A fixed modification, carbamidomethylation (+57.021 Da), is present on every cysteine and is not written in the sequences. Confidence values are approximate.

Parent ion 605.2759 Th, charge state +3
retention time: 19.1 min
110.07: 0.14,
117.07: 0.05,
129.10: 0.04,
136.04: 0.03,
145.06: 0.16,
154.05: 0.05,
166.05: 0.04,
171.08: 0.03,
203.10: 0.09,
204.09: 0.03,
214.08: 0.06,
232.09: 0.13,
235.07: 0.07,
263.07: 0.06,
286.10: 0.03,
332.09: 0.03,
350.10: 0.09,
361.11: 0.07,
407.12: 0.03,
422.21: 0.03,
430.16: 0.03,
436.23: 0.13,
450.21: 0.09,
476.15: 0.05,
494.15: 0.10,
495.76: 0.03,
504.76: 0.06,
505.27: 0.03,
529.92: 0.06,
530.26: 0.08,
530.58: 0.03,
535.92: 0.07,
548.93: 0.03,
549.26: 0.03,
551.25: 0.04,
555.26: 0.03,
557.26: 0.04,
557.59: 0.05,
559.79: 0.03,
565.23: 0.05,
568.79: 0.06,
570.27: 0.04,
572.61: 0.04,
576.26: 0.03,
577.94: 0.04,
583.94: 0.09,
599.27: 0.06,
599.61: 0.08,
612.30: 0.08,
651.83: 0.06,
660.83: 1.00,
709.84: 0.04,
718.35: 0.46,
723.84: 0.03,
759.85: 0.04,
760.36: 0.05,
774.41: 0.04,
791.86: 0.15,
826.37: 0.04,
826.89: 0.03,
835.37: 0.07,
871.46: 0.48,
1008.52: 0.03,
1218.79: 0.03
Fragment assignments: H immonium at 110.07 | a2 at 117.07 | b2 at 145.06 | y2 at 203.10 | a3 at 204.09 | b3-H2O at 214.08 | b3 at 232.09 | int. SM(ox) at 235.07 | int. M(ox)D at 263.07 | int. SM(ox)D-H2O at 332.09 | int. SM(ox)D at 350.10 | b4-H2O at 361.11 | int. GSM(ox)D at 407.12 | y8^2 at 436.23 | int. PSGAH at 450.21 | b5-H2O at 476.15 | b5 at 494.15 | y9^2 at 504.76 | y16^3 at 557.26 | y16^3 isotope at 557.59 | y11^2 at 568.79 | y17^3 at 576.26 | precursor-CH4SO^3 at 583.94 | precursor-H2O^3 at 599.27 | y12^2 at 612.30 | y13-H2O^2 at 651.83 | y13^2 at 660.83 | y14-NH3^2 at 709.84 | y14^2 at 718.35 | y7 at 774.41 | y15^2 at 791.86 | y16-H2O^2 at 826.37 | y16^2 at 835.37 | y8 at 871.46 | y9 at 1008.52
Best hit: SGSM(ox)DPSGAHPSVRQTPS, 99%
Mods: oxidation on M4
Theoretical neutral mass: 1812.8061 Da
Precursor mass error: -0.1 ppm
Order not shown by the fragments: G8-A9, S12-T16, P17-S18

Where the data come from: The sample material stems from Homo sapiens. Acquired with HCD fragmentation.